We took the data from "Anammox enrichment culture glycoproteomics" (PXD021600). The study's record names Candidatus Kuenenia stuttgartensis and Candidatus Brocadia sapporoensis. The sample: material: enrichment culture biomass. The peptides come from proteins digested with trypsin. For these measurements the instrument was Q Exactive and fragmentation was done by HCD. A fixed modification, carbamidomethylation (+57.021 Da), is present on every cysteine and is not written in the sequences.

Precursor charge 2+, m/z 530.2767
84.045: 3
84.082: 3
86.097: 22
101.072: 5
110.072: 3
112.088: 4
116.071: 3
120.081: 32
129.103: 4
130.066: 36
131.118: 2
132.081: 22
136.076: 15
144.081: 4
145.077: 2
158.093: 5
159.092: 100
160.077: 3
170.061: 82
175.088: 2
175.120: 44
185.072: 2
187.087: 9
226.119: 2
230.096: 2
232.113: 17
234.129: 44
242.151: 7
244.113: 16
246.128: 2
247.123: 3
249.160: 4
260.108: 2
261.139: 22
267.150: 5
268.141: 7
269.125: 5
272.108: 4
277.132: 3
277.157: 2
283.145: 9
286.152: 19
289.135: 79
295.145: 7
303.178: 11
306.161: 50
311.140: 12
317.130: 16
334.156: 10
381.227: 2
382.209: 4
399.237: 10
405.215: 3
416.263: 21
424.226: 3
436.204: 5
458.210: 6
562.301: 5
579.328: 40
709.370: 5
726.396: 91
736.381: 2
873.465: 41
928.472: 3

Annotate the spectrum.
{"175.12": "y1", "303.18": "y2", "416.26": "y3", "579.33": "y4", "726.40": "y5", "873.47": "y6", "334.16": "b2", "158.09": "y1-NH3", "286.15": "y2-NH3", "399.24": "y3-NH3", "562.30": "y4-NH3", "709.37": "y5-NH3", "306.16": "a2", "242.15": "int. LQ", "249.16": "int. YL-CO", "267.15": "int. FF-CO", "277.16": "int. YL", "283.15": "int. FY-CO", "295.15": "int. FF", "311.14": "int. FY", "405.22": "int. YLQ", "424.23": "int. FYL", "458.21": "int. FFY", "84.05": "imm(Q-NH3)", "86.10": "imm(L/I)", "101.07": "imm(Q)", "112.09": "imm(R-NH3)", "120.08": "imm(F)", "136.08": "imm(Y)", "159.09": "imm(W)"}

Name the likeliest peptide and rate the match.
WFFYLQR (prob. 99%)